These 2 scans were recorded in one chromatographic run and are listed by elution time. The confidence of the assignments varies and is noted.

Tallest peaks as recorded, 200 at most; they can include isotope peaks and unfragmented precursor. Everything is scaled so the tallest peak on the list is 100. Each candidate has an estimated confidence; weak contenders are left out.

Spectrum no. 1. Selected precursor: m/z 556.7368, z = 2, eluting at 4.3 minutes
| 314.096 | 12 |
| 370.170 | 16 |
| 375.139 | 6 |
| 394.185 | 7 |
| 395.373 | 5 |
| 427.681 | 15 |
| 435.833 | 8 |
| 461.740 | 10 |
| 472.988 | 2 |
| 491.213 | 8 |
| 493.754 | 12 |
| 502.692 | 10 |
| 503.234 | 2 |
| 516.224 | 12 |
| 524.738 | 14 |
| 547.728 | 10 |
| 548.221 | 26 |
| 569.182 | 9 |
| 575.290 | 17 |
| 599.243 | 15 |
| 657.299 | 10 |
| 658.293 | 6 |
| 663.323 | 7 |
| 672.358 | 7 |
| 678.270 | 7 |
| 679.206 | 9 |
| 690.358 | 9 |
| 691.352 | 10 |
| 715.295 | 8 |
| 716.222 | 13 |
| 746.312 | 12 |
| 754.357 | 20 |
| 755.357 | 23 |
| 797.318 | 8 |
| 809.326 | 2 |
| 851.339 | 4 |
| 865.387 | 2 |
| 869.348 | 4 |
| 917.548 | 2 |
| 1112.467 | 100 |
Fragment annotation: no ion series assigned
Possible identities: unassigned

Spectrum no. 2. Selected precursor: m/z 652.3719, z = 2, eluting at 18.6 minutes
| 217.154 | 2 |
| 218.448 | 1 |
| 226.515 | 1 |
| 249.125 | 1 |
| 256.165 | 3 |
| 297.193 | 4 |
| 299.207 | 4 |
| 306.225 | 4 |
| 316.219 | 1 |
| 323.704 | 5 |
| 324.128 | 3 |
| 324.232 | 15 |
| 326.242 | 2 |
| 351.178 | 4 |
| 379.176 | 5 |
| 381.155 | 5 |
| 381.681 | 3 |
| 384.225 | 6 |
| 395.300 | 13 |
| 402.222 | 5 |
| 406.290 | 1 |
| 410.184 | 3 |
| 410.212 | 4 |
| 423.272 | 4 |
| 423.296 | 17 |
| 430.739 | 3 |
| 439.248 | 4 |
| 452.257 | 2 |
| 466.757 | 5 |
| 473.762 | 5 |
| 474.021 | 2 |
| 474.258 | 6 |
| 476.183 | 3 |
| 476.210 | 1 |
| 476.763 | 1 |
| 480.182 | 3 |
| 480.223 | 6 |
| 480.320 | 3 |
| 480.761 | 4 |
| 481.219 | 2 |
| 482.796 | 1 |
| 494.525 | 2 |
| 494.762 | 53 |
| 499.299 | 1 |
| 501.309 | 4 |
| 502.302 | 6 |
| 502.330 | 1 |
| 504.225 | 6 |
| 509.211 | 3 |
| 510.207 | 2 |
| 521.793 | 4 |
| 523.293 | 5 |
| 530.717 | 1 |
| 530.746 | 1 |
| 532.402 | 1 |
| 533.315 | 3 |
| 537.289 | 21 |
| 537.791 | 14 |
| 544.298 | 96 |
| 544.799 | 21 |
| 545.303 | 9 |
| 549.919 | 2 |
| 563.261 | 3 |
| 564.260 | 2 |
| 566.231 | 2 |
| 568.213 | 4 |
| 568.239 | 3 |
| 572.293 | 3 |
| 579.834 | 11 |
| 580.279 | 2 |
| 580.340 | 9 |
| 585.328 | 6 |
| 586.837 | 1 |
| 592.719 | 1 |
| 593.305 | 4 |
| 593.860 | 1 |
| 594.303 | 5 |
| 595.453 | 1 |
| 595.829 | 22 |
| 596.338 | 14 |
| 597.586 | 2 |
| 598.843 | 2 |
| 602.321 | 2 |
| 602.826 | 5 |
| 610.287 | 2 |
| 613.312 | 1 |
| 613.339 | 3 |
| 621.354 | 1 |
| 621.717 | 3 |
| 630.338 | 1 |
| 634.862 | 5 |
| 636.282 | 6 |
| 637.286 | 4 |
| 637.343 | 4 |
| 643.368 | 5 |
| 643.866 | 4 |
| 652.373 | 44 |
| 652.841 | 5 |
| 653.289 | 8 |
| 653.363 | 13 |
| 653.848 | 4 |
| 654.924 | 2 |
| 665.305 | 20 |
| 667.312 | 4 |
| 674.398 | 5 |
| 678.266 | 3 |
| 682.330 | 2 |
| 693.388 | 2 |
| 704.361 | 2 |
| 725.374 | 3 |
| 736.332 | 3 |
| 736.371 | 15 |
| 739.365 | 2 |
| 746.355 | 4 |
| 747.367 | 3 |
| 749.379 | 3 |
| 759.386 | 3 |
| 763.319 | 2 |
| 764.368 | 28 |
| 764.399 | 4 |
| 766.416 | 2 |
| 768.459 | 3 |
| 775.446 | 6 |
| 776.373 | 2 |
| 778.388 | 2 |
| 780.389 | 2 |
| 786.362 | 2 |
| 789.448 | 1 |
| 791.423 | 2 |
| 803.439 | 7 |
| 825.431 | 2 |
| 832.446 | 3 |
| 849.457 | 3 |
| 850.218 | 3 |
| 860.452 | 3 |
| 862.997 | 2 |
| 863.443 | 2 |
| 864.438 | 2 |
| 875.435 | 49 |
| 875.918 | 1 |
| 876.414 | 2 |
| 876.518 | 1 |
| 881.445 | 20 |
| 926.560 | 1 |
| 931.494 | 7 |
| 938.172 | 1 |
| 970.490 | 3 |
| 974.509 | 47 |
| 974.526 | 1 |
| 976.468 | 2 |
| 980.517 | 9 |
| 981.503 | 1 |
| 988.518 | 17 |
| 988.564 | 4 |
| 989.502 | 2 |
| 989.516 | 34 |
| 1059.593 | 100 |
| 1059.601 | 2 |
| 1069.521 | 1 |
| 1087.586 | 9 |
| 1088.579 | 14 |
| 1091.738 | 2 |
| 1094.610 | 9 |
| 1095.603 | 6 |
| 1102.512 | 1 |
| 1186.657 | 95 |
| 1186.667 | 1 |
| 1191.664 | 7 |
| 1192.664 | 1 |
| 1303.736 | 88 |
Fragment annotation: no ion series assigned
Possible identities: no reliable match

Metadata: Derived from Saccharomyces cerevisiae. Experimental condition: strain: BY4741; material: isolated vacuoles; genotype: wild type; time: stationary phase. Protein cleavage by trypsin. MS/MS acquired on timsTOF Pro.